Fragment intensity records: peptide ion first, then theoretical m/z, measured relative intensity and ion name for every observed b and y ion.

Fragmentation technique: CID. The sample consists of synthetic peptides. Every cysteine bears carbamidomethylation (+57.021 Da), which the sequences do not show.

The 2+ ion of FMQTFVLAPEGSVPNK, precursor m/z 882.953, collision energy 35
peak 827.426 10000 y8+
peak 898.463 6401 y9+
peak 938.480 4399 b8+
peak 1011.547 3899 y10+
peak 1110.615 3301 y11+
peak 867.443 2900 b7+
peak 358.208 2800 y3+
peak 1407.698 2300 b13+
peak 754.359 2100 b6+
peak 655.291 1100 b5+
peak 743.899 500 y14++
peak 1257.684 500 y12+
peak 407.175 400 b3+
peak 601.330 400 y6+
peak 1308.629 400 b12+
peak 1358.731 400 y13+
peak 457.277 300 y4+
peak 508.222 200 b4+
peak 679.869 200 y13++
peak 1164.576 200 b10+
peak 1618.793 200 b15+

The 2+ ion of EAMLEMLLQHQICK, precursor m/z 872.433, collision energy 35
peak 926.488 10000 y7+
peak 685.345 7700 y5+
peak 1170.612 7100 y9+
peak 1039.572 5898 y8+
peak 1437.723 5601 b12+
peak 813.404 5400 y6+
peak 1299.655 3701 y10+
peak 818.379 3501 b7+
peak 1324.639 2900 b11+
peak 706.873 2800 y11++
peak 307.143 2600 y2+
peak 772.393 2600 y12++
peak 1196.580 2600 b10+
peak 931.463 2500 b8+
peak 705.295 2100 b6+
peak 548.286 2000 y4+
peak 420.228 1500 y3+
peak 1597.754 1500 b13+
peak 574.254 1200 b5+
peak 807.912 1200 y13++
peak 1059.521 1200 b9+
peak 650.331 900 y10++
peak 585.810 800 y9++
peak 1412.739 700 y11+
peak 332.127 600 b3+
peak 445.212 600 b4+
peak 662.823 500 b11++
peak 799.380 400 b13++
peak 598.794 300 b10++
peak 719.365 300 b12++
peak 520.289 200 y8++
peak 1614.816 100 y13+

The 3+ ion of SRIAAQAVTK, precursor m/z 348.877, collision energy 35
peak 418.266 10000 y4+
peak 314.182 7300 b6++
peak 250.153 2800 b5++
peak 499.299 2600 b5+
peak 147.113 1801 y1+
peak 248.160 1700 y2+
peak 273.666 1700 y5++
peak 428.262 1700 b4+
peak 546.325 1700 y5+
peak 449.759 1100 b9++
peak 209.637 1000 y4++
peak 309.184 1000 y6++
peak 399.235 1000 b8++
peak 214.634 900 b4++
peak 627.357 900 b6+
peak 357.224 700 b3+
peak 401.245 700 y8++
peak 617.362 500 y6+
peak 244.140 400 b2+
peak 479.296 300 y9++
peak 698.394 200 b7+
peak 174.118 100 y3++

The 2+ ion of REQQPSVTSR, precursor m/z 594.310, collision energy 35
peak 646.352 10000 y6+
peak 542.268 8569 b4+
peak 825.421 7856 b7+
peak 1013.501 6431 b9+
peak 1031.512 6431 y9+
peak 902.469 4285 y8+
peak 926.469 4285 b8+
peak 726.353 2856 b6+
peak 175.119 2142 y1+
peak 363.199 2142 y3+
peak 414.210 2142 b3+
peak 774.410 2142 y7+
peak 286.151 1428 b2+
peak 462.267 1428 y4+
peak 549.299 1428 y5+
peak 262.151 714 y2+
peak 463.738 714 b8++

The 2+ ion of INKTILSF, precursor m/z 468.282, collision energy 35
peak 253.118 10000 y2+
peak 683.445 9702 b6+
peak 708.429 8398 y6+
peak 770.477 7002 b7+
peak 166.086 5801 y1+
peak 822.472 5200 y7+
peak 570.361 3401 b5+
peak 228.134 3000 b2+
peak 366.202 2900 y3+
peak 385.742 2700 b7++
peak 580.334 1700 y5+
peak 356.229 1000 b3+
peak 457.277 800 b4+
peak 411.740 700 y7++
peak 479.286 400 y4+
peak 229.142 300 b4++
peak 354.718 200 y6++
peak 342.226 100 b6++

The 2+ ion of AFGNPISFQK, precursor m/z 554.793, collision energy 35
peak 719.409 10000 y6+
peak 890.473 6899 y8+
peak 390.177 2900 b4+
peak 509.272 2800 y4+
peak 219.113 2000 b2+
peak 519.274 1400 y9++
peak 360.208 1200 y6++
peak 833.452 1000 y7+
peak 422.240 900 y3+
peak 600.314 900 b6+
peak 445.740 700 y8++
peak 276.134 600 b3+
peak 962.473 600 b9+
peak 834.414 500 b8+
peak 622.356 400 y5+
peak 687.346 300 b7+
peak 275.171 200 y2+
peak 417.229 200 y7++
peak 487.230 100 b5+

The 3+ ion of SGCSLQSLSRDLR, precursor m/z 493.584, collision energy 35
peak 587.831 10000 y10++
peak 667.846 10000 y11++
peak 487.773 6667 y8++
peak 288.203 4941 y2+
peak 544.315 3563 y9++
peak 696.357 2069 y12++
peak 305.091 1954 b3+
peak 596.275 1954 b11++
peak 423.743 1264 y7++
peak 323.685 460 y5++
peak 380.227 460 y6++
peak 505.208 345 b5+
peak 559.331 345 y4+
peak 633.266 345 b6+
peak 145.061 230 b2+
peak 175.119 230 y1+
peak 392.123 230 b4+
peak 403.230 230 y3+
peak 280.169 115 y4++
peak 846.479 115 y7+

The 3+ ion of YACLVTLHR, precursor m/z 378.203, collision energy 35
peak 449.750 10000 y7++
peak 485.269 5498 y8++
peak 526.310 2000 y4+
peak 235.108 1400 b2+
peak 263.658 900 y4++
peak 312.178 900 y2+
peak 425.262 800 y3+
peak 625.378 700 y5+
peak 369.735 600 y6++
peak 508.222 600 b4+
peak 313.193 500 y5++
peak 395.138 400 b3+
peak 175.119 300 y1+
peak 213.135 300 y3++
peak 607.291 300 b5+
peak 738.462 200 y6+
peak 708.339 100 b6+

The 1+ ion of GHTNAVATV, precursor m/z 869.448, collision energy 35
peak 580.284 10000 b6+
peak 752.369 9502 b8+
peak 651.321 8901 b7+
peak 481.215 2300 b5+
peak 675.367 600 y7+
peak 410.178 400 b4+
peak 574.320 300 y6+
peak 296.135 200 b3+

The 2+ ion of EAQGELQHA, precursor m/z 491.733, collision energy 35
peak 468.257 10000 y4+
peak 654.321 5898 y6+
peak 391.693 4500 y7++
peak 355.172 2500 y3+
peak 447.209 2100 b8++
peak 227.114 1500 y2+
peak 597.299 1000 y5+
peak 329.146 500 b3+
peak 515.210 500 b5+
peak 782.379 500 y7+
peak 427.212 300 y8++
peak 628.294 300 b6+
peak 201.087 200 b2+
peak 756.352 200 b7+

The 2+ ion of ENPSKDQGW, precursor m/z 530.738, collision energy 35
peak 817.384 10000 y7+
peak 409.196 7402 y7++
peak 244.093 3501 b2+
peak 400.183 1801 b7++
peak 505.204 1801 y4+
peak 262.119 1700 y2+
peak 205.097 1300 y1+
peak 633.299 1000 y5+
peak 799.358 500 b7+
peak 856.380 500 b8+
peak 720.331 400 y6+
peak 931.427 400 y8+
peak 428.178 300 b4+
peak 466.217 300 y8++
peak 390.177 200 y3+
peak 341.146 100 b3+